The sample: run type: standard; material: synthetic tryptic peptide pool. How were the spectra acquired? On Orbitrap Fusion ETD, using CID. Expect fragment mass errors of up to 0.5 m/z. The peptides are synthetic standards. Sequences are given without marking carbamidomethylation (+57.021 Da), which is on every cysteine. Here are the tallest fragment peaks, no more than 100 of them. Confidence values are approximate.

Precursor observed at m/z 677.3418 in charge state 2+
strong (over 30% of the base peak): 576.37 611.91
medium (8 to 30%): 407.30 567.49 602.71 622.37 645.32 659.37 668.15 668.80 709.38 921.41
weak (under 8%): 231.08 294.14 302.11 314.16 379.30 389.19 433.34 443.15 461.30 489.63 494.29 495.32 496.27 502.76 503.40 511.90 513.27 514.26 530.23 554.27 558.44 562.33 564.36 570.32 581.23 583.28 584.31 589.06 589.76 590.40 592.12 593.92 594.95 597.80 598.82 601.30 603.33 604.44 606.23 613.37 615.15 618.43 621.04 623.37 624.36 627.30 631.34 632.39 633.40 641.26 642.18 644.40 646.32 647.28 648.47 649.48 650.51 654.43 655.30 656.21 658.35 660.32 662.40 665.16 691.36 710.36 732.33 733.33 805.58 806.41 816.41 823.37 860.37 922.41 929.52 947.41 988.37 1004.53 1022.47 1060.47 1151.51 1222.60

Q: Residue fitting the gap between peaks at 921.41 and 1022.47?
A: Observed difference: 101.06. Matching residue: threonine (T). Residue mass: 101.05.

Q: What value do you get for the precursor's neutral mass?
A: In daltons, 1352.669, from (m/z − 1.00728) × 2.

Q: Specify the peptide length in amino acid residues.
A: The peptide is 12 residues long.

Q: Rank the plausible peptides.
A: RHLSQSPDTEAL, probability 0.99

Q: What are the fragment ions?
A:
  433.34 y4
  645.32 y6
  732.33 y7
  947.41 y9
  1060.47 y10
  294.14 b2
  407.30 b3
  494.29 b4
  622.37 b5
  709.38 b6
  921.41 b8
  1022.47 b9
  1151.51 b10
  576.37 b10++
  611.91 b11++
  691.36 b6-H2O
  567.49 b10-H2O++
  668.15 precursor-H2O++
  495.32 b4 isotope
  623.37 b5 isotope
  646.32 y6 isotope
  710.36 b6 isotope
  733.33 y7 isotope
  922.41 b8 isotope

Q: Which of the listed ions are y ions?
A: y4, y6, y7, y9 and y10.

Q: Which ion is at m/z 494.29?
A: The peak at m/z 494.29 is assigned to b4, which represents the first 4 residues (RHLS), charge 1+.

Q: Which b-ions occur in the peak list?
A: b2, b3, b4, b5, b6, b8, b9, b10 and b11.